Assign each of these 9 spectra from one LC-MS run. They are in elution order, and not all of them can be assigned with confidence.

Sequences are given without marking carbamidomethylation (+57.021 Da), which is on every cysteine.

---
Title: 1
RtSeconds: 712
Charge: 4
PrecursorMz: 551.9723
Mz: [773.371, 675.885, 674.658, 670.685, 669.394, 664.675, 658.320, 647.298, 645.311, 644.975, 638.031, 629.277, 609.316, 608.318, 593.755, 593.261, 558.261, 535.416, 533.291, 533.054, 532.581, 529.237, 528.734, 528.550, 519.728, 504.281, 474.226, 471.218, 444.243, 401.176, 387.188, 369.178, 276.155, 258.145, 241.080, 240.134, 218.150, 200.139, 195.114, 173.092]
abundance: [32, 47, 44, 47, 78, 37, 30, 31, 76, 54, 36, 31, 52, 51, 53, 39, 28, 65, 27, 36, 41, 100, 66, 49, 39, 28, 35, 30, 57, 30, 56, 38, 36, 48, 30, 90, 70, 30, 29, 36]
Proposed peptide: KGTGDCS[+79.9663]DEEVDGKADGADAK [low]; alternatively KGT[+79.9663]GDCSDEEVDGKADGADAK [very low]
Annotated peaks (first sequence):
| m/z | ion |
|---|---|
| 200.139 | y2-H2O |
| 218.150 | y2 |
| 387.188 | y4-NH3 |
| 474.226 | y10^2+ |
| 558.261 | y6-H2O |
| 629.277 | y7-H2O |
| 647.298 | y7 |

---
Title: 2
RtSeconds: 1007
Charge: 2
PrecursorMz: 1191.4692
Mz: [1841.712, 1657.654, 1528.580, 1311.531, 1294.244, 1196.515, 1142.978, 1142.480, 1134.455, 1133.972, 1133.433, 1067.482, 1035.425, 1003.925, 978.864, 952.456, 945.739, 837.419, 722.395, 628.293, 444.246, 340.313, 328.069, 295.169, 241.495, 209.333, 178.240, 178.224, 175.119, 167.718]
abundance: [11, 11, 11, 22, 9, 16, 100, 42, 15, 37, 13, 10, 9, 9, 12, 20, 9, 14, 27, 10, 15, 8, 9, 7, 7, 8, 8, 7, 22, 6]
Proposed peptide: KSLDS[+79.9663]DESEDEDDDYQQKR [moderate]; alternatively KSLDSDES[+79.9663]EDEDDDYQQKR [very low]
Annotated peaks (first sequence):
| m/z | ion |
|---|---|
| 175.119 | y1 |
| 444.246 | b4 |
| 628.293 | b6-H3PO4 |
| 722.395 | y5 |
| 837.419 | y6 |
| 952.456 | y7 |
| 1067.482 | y8 |
| 1142.480 | prec-H3PO4^2+ |
| 1142.978 | prec-H3PO4^2+ 13C |
| 1196.515 | y9 |
| 1311.531 | y10 |

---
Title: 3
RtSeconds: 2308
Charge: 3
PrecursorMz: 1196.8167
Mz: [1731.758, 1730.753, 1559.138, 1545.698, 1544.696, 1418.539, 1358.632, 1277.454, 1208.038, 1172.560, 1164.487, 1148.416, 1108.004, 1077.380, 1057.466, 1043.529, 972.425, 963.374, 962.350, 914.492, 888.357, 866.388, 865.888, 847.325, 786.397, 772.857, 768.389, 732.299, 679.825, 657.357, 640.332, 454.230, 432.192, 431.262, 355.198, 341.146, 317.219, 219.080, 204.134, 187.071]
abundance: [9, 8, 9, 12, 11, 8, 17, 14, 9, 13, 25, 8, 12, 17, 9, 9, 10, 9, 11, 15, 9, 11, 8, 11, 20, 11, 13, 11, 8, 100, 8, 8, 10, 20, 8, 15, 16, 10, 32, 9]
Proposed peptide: DMKGGQDDDDAET[+79.9663]GLTEGEGEGEEEKEPENLGK [low]; alternatively DMKGGQDDDDAETGLT[+79.9663]EGEGEGEEEKEPENLGK [low]
Annotated peaks (first sequence):
| m/z | ion |
|---|---|
| 187.071 | int. DA |
| 204.134 | y2 |
| 219.080 | a2 |
| 317.219 | y3 |
| 341.146 | int. PEN |
| 355.198 | int. KEP |
| 431.262 | y4 |
| 432.192 | b4 |
| 454.230 | int. PENL |
| 640.332 | y6-NH3 |
| 657.357 | y6 |
| 679.825 | y12^2+ |
| 732.299 | b7 |
| 768.389 | y7-H2O |
| 772.857 | y14^2+ |
| 786.397 | y7 |
| 847.325 | b8 |
| 865.888 | y16^2+ |
| 866.388 | y16^2+ 13C |
| 914.492 | y8 |
| 962.350 | b9 |
| 972.425 | y18-NH3^2+ |
| 1043.529 | y9 |
| 1057.466 | y20-NH3^2+ |
| 1077.380 | b10 |
| 1148.416 | b11 |
| 1277.454 | b12 |
| 1358.632 | y12 |
| 1544.696 | y14 |
| 1545.698 | y14 13C |
| 1730.753 | y16 |
| 1731.758 | y16 13C |

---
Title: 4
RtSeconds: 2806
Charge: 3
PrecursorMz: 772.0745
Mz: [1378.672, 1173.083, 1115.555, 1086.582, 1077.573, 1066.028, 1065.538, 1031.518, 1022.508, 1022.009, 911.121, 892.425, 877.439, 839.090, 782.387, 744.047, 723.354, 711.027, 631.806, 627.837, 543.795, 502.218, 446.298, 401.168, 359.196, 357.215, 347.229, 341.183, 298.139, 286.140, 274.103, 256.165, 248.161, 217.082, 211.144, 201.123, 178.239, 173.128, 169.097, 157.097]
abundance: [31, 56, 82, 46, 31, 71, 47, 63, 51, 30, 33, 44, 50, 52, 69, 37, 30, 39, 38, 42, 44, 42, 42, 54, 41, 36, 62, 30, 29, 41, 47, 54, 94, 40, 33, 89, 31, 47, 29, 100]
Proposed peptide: AKS[+79.9663]ELVLAPAPAPAATHSPLHR [low]; alternatively GPVSPPPAPAGS[+79.9663]GPPLPGVALSRR [very low]
Annotated peaks (first sequence):
| m/z | ion |
|---|---|
| 543.795 | y10^2+ |
| 627.837 | y12^2+ |
| 1086.582 | y10 |

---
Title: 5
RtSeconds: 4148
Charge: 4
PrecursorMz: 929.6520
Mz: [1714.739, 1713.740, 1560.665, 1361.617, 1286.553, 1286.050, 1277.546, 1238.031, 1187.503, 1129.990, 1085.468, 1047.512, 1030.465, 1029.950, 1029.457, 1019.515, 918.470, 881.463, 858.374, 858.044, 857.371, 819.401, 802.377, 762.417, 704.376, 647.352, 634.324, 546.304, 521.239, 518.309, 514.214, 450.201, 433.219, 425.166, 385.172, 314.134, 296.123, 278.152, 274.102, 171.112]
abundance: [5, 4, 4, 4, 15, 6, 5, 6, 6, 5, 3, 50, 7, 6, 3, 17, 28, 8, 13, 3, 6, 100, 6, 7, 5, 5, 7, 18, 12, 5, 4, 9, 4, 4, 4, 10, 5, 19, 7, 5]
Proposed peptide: REFITGDVEPTDAESAWHS[+79.9663]ENEEEDKLAGDMK [high]
Annotated peaks:
| m/z | ion |
|---|---|
| 274.102 | int. TGD |
| 278.152 | y2 |
| 296.123 | int. PTD-H2O |
| 314.134 | int. PTD |
| 385.172 | int. PTDA |
| 433.219 | b3 |
| 450.201 | y4 |
| 514.214 | int. PTDAE |
| 518.309 | a4 |
| 521.239 | y5 |
| 546.304 | b4 |
| 634.324 | y6 |
| 647.352 | b5 |
| 704.376 | b6 |
| 762.417 | y7 |
| 802.377 | b7-NH3 |
| 819.401 | b7 |
| 857.371 | y15-H3PO4^2+ |
| 918.470 | b8 |
| 1019.515 | a9 |
| 1029.457 | y18-H3PO4^2+ |
| 1029.950 | y18-H3PO4^2+ 13C |
| 1047.512 | b9 |
| 1286.050 | y23-H3PO4^2+ |
| 1286.553 | y23-H3PO4^2+ 13C |
| 1713.740 | y15-H3PO4 |
| 1714.739 | y15-H3PO4 13C |

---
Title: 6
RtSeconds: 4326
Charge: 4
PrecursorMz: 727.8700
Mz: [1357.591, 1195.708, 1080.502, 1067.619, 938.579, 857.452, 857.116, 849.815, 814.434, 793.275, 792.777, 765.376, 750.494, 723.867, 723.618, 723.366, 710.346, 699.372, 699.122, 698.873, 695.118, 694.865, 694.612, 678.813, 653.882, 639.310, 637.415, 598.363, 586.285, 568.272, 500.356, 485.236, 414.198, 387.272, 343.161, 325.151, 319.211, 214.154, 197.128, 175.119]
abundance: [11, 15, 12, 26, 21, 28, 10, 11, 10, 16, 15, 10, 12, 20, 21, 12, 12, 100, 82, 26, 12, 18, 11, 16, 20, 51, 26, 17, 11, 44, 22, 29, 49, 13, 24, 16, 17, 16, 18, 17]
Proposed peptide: QLEDGRTLSDY[+79.9663]NIQKESTLHLVLR [low]; alternatively QLEDGRTLS[+79.9663]DYNIQKESTLHLVLR [very low]; alternatively QLEDGRT[+79.9663]LSDYNIQKESTLHLVLR [very low]
Annotated peaks (first sequence):
| m/z | ion |
|---|---|
| 175.119 | y1 |
| 214.154 | a2 |
| 319.211 | y5^2+ |
| 387.272 | y3 |
| 500.356 | y4 |
| 598.363 | y10^2+ |
| 637.415 | y5 |
| 653.882 | y11-NH3^2+ |
| 723.366 | prec-H2O^4+ |
| 723.618 | prec-NH3^4+ |
| 723.867 | prec-NH3^4+ 13C |
| 750.494 | y6 |
| 938.579 | y8 |
| 1067.619 | y9 |
| 1195.708 | y10 |

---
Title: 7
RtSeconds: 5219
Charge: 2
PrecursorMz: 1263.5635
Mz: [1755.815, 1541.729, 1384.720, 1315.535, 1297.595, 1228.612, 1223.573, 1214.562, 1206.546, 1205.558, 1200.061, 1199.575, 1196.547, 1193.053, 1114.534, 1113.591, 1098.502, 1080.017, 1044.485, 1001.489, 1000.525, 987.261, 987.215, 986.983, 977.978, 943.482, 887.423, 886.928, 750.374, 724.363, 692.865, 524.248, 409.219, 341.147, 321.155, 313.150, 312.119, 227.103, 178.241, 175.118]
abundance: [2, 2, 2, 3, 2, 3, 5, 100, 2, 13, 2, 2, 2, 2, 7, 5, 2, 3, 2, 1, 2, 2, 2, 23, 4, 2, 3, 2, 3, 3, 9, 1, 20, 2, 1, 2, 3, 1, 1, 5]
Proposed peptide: AES[+79.9663]ADSLGSEDRDLLYSIDAYR [high]
Annotated peaks:
| m/z | ion |
|---|---|
| 175.118 | y1 |
| 321.155 | y2-NH3 |
| 341.147 | b4-H3PO4 |
| 409.219 | y3 |
| 524.248 | y4 |
| 692.865 | y11^2+ |
| 724.363 | y6 |
| 750.374 | y12^2+ |
| 886.928 | y15^2+ |
| 887.423 | y7 |
| 977.978 | y17-H2O^2+ |
| 986.983 | y17^2+ |
| 1044.485 | y18^2+ |
| 1080.017 | y19^2+ |
| 1113.591 | y9 |
| 1114.534 | y20-H3PO4^2+ |
| 1214.562 | prec-H3PO4^2+ |
| 1228.612 | y10 |
| 1315.535 | b13-H3PO4 |
| 1384.720 | y11 |
| 1755.815 | y15-NH3 |

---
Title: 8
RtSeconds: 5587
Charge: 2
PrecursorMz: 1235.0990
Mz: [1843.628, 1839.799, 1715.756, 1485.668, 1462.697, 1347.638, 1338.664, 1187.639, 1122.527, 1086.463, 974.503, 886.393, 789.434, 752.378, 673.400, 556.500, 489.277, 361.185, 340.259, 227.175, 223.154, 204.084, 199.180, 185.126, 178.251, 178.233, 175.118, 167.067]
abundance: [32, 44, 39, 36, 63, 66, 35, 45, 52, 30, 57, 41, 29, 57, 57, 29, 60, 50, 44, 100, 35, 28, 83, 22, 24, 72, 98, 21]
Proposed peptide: LLLAGYDDFNCNVWDALKADR [high]
Annotated peaks:
| m/z | ion |
|---|---|
| 175.118 | y1 |
| 185.126 | int. LA |
| 199.180 | a2 |
| 227.175 | b2 |
| 340.259 | b3 |
| 361.185 | y3 |
| 489.277 | y4 |
| 673.400 | y6 |
| 974.503 | y8 |
| 1122.527 | b10 |
| 1347.638 | y11 |

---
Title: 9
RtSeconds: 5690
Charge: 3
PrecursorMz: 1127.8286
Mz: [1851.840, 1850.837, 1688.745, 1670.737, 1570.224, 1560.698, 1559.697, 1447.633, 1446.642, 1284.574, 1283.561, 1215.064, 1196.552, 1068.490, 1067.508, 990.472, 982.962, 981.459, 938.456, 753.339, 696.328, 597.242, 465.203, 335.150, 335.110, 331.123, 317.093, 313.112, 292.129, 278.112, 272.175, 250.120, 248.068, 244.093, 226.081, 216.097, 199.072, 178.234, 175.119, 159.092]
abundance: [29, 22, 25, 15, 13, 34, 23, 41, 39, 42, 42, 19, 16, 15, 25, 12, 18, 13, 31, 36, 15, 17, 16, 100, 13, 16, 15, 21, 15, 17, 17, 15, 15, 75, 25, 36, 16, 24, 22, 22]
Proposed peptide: NESCSVNYTTDFIYQLYSEEGKGVFDCR [high]
Annotated peaks:
| m/z | ion |
|---|---|
| 175.119 | y1 |
| 216.097 | a2 |
| 226.081 | b2-H2O |
| 244.093 | b2 |
| 248.068 | int. SC |
| 250.120 | int. NY-CO |
| 278.112 | int. NY |
| 292.129 | int. YQ |
| 313.112 | b3-H2O |
| 331.123 | b3 |
| 335.150 | y2 |
| 597.242 | y4 |
| 753.339 | y6 |
| 938.456 | y8 |
| 1067.508 | y9 |
| 1196.552 | y10 |
| 1283.561 | y11 |
| 1284.574 | y11 13C |
| 1446.642 | y12 |
| 1559.697 | y13 |
| 1560.698 | y26-H2O^2+ |
| 1670.737 | y14-NH3 |
| 1850.837 | y15 |
| 1851.840 | y15 13C |

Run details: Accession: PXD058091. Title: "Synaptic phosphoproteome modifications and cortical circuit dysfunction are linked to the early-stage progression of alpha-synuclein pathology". The sample derives from Mus musculus. Sample details: strain: C57; material: sensorimotor cortex homogenate; treatment: alpha-synuclein preformed fibrils; time: 3 months post-injection; extract: phosphopeptide enrichment (PolyMAC). Cleaved with trypsin. Data were collected with HCD fragmentation on Orbitrap Fusion Lumos.